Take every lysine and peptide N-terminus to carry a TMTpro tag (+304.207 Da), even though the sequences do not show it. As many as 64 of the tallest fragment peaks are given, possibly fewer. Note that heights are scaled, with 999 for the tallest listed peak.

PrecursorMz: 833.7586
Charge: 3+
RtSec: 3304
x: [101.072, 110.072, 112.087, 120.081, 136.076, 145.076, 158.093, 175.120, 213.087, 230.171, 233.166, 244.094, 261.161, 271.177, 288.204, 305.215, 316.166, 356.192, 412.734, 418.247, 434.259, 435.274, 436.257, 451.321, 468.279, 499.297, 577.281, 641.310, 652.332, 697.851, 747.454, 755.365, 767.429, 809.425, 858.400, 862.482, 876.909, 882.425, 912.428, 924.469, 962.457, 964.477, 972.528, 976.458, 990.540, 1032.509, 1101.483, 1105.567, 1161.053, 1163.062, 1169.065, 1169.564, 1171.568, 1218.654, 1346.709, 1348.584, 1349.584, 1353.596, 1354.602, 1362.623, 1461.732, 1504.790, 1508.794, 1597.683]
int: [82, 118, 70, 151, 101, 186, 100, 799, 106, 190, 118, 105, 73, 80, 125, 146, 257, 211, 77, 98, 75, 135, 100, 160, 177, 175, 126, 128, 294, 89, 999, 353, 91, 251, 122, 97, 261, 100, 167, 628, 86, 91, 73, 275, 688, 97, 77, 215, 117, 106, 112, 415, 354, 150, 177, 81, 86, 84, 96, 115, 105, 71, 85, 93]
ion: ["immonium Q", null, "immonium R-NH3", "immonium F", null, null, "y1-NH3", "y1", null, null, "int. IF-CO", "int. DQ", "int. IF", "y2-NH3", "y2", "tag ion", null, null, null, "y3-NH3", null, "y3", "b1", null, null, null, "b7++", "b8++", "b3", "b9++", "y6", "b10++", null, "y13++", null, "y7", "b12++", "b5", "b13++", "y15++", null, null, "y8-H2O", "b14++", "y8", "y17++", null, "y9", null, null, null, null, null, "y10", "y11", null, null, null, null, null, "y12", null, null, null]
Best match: MTDTERDQIDQDAQIFIR - 99%
Modified residues: only the fixed ones
Molecular formula: C99[13C]7H172N28[15N]2O37S
Share of listed intensity explained: 64%
Source protein: Syntaxin-18 (Stx18, Q8VDS8)
Residues: 88-105
Residues whose order the peaks leave open: T2-D3, T4-E5

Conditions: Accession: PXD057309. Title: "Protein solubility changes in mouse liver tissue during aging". Origin (species): Mus musculus. Conditions of this sample: run type: fraction series; material: liver; fraction: 22. Protease for the digest: trypsin. Peptides were fragmented with HCD and the spectra were recorded on Orbitrap Exploris 480.